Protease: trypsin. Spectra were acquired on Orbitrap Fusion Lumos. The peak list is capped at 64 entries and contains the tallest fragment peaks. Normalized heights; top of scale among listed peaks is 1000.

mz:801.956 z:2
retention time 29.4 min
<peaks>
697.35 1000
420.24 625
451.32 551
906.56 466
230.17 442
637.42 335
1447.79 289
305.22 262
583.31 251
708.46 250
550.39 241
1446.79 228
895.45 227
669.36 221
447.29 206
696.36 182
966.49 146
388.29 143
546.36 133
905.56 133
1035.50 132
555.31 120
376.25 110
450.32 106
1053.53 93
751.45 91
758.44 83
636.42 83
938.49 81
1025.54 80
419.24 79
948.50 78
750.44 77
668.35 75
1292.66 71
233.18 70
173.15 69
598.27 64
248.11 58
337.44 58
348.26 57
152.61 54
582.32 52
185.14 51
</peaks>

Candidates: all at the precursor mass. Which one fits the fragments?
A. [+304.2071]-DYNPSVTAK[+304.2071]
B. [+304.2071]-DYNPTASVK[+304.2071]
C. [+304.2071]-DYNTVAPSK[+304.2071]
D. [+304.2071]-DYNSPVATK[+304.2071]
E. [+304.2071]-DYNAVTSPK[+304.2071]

Answer: B
The number of matched b and y ions is 5 for A, 11 for B, 5 for C, 5 for D and 5 for E.

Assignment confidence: confident, 99%
Assignments: 305.22: tag ion, 420.24: b1, 451.32: y1, 550.39: y2, 555.31: a2, 583.31: b2, 637.42: y3, 669.36: a3, 697.35: b3, 708.46: y4, 895.45: b5, 906.56: y6, 966.49: b6, 1035.50: b7-H2O, 1053.53: b7